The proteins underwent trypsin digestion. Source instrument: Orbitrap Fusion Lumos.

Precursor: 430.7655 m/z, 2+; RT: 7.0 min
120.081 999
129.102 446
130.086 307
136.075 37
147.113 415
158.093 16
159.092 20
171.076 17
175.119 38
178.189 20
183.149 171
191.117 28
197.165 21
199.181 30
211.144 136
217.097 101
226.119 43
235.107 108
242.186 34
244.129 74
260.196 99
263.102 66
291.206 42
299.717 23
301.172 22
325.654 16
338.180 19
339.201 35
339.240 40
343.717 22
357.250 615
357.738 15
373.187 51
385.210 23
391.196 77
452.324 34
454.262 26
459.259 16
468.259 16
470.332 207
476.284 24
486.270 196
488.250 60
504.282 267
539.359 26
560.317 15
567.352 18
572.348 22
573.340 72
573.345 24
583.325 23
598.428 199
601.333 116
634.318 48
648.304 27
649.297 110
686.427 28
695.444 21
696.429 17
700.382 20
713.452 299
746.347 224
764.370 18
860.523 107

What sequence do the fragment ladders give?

The 2+ precursor ion, m/z 430.7655, has neutral mass 859.516 Da.

y-ion ladder, read starting at the C-terminus, from H2O plus a proton (19.018):
y1 147.113: +128.095 = K
y2 260.196: +113.083 = L/I
y3 357.250: +97.054 = P
y4 470.332: +113.082 = L/I
y5 598.428: +128.096 = K
y6 713.452: +115.024 = D
Remainder from the last y ion to MH+: 147.07 = F

b fragments, read from the N-terminus, starting with one proton (1.007):
b2 263.102: +262.095 = a mass that would fit D + F, or M + M
b3 391.196: +128.094 = K
b4 504.282: +113.086 = L/I
b5 601.333: +97.051 = P
Last b ion to MH+ minus water: 241.18 = a mass that would fit K + L/I

Matched peptide: FDKLPIK. Calculated mass: 859.517 Da. Note that the steps do not separate L from I.

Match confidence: 0.99
Explained peaks:
  147.113 y1
  260.196 y2
  357.250 y3
  470.332 y4
  598.428 y5
  299.717 y5 2+
  713.452 y6
  263.102 b2
  391.196 b3
  504.282 b4
  601.333 b5
  301.172 b5 2+
  129.102 y1-H2O
  130.086 y1-NH3
  242.186 y2-H2O
  339.240 y3-H2O
  452.324 y4-H2O
  291.206 y5-NH3 2+
  695.444 y6-H2O
  696.429 y6-NH3
  373.187 b3-H2O
  486.270 b4-H2O
  244.129 b4-NH3 2+
  583.325 b5-H2O
  235.107 a2
  476.284 a4
  573.340 a5
  860.523 p
  183.149 internal-LP-CO
  211.144 internal-LP
  454.262 internal-DKLP
  120.081 F immonium